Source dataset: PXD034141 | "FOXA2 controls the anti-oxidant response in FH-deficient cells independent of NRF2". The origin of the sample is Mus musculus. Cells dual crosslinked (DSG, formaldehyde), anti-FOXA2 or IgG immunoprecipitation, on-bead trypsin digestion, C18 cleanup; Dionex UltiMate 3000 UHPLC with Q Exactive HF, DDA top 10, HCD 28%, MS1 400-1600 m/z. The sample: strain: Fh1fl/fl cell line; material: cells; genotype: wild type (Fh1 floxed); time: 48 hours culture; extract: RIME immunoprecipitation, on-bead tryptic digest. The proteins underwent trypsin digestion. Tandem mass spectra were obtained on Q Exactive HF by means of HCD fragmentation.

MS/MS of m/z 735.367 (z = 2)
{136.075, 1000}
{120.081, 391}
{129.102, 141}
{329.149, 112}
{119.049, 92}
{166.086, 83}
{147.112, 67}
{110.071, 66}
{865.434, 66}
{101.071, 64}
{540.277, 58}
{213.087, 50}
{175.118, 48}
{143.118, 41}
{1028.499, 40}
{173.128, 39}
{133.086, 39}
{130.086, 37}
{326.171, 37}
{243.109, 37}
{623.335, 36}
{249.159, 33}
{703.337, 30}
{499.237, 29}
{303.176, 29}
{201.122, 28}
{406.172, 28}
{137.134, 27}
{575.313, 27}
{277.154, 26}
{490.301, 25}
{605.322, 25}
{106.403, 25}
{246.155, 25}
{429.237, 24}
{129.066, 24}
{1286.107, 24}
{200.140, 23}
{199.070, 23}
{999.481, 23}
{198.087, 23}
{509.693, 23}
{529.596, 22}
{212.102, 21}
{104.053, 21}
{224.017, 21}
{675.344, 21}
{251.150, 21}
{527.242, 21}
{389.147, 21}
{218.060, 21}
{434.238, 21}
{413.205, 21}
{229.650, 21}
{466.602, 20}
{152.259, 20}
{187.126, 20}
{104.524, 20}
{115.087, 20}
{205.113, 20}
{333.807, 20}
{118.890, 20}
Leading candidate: DPLPTVNQYLYF (0.99)
Calculated mass: 1468.7238 Da
Share of listed intensity explained: 62%
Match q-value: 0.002
Observed mass: 1468.719 Da
Termini: one end was not made by the enzyme
Assigned peaks: 136.075 immonium Y, 120.081 immonium F, 329.149 y2, 166.086 y1, 865.434 b8, 101.071 immonium Q, 540.277 internal PTVNQ, 213.087 b2, 1028.499 b9, 173.128 internal TV-CO, 326.171 b3, 243.109 internal NQ, 623.335 b6, 249.159 internal YL-CO, 703.337 internal PTVNQY, 201.122 internal TV, 406.172 internal NQY, 277.154 internal YL, 605.322 b6-H2O